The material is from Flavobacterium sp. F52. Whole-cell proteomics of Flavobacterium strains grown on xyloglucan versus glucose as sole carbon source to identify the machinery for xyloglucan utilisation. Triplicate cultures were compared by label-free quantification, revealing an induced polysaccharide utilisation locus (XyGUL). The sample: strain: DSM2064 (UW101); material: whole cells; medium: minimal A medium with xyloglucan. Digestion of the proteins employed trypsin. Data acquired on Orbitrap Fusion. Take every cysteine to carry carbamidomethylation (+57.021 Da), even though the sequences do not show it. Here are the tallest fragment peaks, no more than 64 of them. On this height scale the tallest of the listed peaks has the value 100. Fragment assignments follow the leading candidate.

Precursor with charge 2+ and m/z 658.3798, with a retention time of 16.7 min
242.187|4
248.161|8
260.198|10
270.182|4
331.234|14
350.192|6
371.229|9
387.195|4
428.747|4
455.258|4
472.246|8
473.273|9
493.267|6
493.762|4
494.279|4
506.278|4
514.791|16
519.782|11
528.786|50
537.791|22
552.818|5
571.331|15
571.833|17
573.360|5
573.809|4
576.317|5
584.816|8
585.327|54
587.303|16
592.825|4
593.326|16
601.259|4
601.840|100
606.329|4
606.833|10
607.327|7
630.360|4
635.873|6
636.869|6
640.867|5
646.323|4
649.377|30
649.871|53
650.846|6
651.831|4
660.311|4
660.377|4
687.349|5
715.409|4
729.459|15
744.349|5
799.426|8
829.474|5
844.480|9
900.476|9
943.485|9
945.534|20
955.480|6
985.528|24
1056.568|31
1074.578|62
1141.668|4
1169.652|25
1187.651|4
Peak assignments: y10^2 601.840 | y9 1074.578 | b10^2 585.327 | precursor-NH3^2 649.871 | b9^2 528.786 | b9 1056.568 | precursor-H2O^2 649.377 | b10 1169.652 | b8 985.528 | y9^2 537.791 | y8 945.534 | b5 587.303 | y10-NH3^2 593.326 | y6 729.459 | y3 331.234 | b9-H2O^2 519.782 | y2 260.198 | y7 844.480 | b3 371.229 | y8^2 473.273 | b8^2 493.267 | y5 573.360 | b10-H2O^2 576.317 | b2 242.187 | b7^2 428.747
Top hit: IKETDRLEALK
P(correct): 99%
Calculated mass: 1314.7507 Da | Precursor error: -4.3 ppm | Explained intensity: 71% | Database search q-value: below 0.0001 | Precursor neutral mass: 1314.745 Da | Order taken from the database: none